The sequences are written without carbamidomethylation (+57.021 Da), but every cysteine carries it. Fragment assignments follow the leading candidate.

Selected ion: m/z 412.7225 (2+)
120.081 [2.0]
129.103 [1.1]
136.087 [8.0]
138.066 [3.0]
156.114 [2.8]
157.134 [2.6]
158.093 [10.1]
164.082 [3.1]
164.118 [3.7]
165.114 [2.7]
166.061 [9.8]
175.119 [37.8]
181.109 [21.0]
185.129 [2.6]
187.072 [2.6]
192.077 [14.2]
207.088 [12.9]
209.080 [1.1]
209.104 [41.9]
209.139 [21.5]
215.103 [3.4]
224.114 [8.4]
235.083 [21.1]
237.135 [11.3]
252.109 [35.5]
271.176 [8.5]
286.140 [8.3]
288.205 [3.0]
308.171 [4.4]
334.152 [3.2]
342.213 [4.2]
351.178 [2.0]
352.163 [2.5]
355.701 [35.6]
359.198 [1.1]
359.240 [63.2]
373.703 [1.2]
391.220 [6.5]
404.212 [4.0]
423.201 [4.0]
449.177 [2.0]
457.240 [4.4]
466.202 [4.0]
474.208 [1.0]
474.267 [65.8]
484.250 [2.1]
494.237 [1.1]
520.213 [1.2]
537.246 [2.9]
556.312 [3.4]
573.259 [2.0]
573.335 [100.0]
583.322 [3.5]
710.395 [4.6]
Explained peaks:
- 573.335: y5
- 474.267: y4
- 359.240: y3
- 175.119: y1
- 355.701: y6^2
- 252.109: b2
- 209.139: int(HV-CO)
- 237.135: int(HV)
- 158.093: y1-NH3
- 271.176: y2-NH3
- 224.114: a2
- 286.140: int(VDA)
- 710.395: y6
- 457.240: y4-NH3
- 342.213: y3-NH3
- 404.212: precursor-NH3^2
- 423.201: int(HVDA)
- 466.202: b4
- 215.103: int(VD)
- 556.312: y5-NH3
- 288.205: y2
- 537.246: b5
- 185.129: int(AL)
- 187.072: int(DA)
- 157.134: int(AL-CO)
- 352.163: int(HVD)
- 351.178: b3
Candidates, best first:
- [Carbamyl]-AHVDALR (probable)
Modifications: carbamylation on the N-terminus
Molecular formula: C34H57N13O11
Theoretical neutral mass: 823.4301 Da
Mass error: +0.5 ppm
Share of listed intensity explained: 72%
Bonds covered: 6 of 6
Source protein: Apolipoprotein A-I (APOA1, P02647)
Organism: Homo sapiens
Measured neutral mass: 823.430 Da

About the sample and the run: The sample was sourced from Homo sapiens. Conditions of this sample: material: serum; clinical group: HLA-conferred type 1 diabetes risk. Protease: trypsin. Fragmentation by HCD; spectra measured on Q Exactive HF.